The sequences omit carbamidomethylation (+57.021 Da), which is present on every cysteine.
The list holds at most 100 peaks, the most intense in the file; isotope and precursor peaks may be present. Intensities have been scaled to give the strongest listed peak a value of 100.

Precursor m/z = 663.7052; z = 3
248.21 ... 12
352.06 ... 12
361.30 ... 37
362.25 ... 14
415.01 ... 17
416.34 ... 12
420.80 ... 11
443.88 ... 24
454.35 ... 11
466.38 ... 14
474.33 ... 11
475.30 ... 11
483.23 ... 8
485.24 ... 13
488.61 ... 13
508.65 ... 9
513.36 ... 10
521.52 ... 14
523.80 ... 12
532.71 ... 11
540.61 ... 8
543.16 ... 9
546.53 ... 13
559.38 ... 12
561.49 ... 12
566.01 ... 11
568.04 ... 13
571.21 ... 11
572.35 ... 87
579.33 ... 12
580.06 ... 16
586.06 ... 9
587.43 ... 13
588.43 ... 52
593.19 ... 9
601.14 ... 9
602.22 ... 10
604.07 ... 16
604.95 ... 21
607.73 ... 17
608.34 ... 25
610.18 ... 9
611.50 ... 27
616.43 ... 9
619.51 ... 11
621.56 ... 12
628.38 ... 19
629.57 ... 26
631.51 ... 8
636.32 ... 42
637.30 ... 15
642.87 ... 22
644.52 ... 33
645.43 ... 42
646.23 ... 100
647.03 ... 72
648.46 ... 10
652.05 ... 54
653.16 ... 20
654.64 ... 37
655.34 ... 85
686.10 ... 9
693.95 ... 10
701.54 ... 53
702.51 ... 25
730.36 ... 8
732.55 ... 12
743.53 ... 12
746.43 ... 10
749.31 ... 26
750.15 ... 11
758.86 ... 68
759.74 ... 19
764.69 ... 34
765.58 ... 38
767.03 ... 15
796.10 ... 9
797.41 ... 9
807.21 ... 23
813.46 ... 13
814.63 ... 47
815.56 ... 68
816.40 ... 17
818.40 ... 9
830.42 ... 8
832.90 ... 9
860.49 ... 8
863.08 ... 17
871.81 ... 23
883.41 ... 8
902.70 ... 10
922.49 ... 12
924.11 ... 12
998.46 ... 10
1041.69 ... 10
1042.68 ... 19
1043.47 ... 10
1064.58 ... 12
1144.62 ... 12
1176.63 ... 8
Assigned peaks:
- 248.21: y2
- 361.30: y3
- 474.33: y4
- 587.43: y5
- 701.54: y6
- 814.63: y7
- 1041.69: y9
- 521.52: y9 2+
- 571.21: y10 2+
- 621.56: y11 2+
- 764.69: y14 2+
- 588.43: b11 2+
- 758.86: b14 2+
- 871.81: b16 2+
- 730.36: b7-H2O
- 702.51: y6 isotope
Proposed peptide: EANFTNATVNLLNLLITK, 90%
Chemical formula: C89H149N23O28
Error: -0.2 ppm
Share of listed intensity explained: 21%
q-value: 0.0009
Protein match: Uncharacterized protein (KP509_27G011900, A0A8T2RGC4)
Protein positions: 143-160
Species: Ceratopteris richardii
Precursor neutral mass: 1988.094 Da
Stretches of unproven order: E1-F4, T5-A7, N10-L11, T17-K18

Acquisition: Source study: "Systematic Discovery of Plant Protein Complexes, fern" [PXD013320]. Derived from Ceratopteris richardii. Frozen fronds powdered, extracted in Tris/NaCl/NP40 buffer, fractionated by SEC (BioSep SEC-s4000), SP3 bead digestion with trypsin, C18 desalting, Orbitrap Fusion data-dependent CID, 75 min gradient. Conditions of this sample: run type: fraction series; material: frond extract; extract: native extract, size exclusion chromatography. The enzyme used for digestion was trypsin. Instrument used: Orbitrap Fusion. Low-resolution MS/MS; allow 0.5 m/z on fragment masses.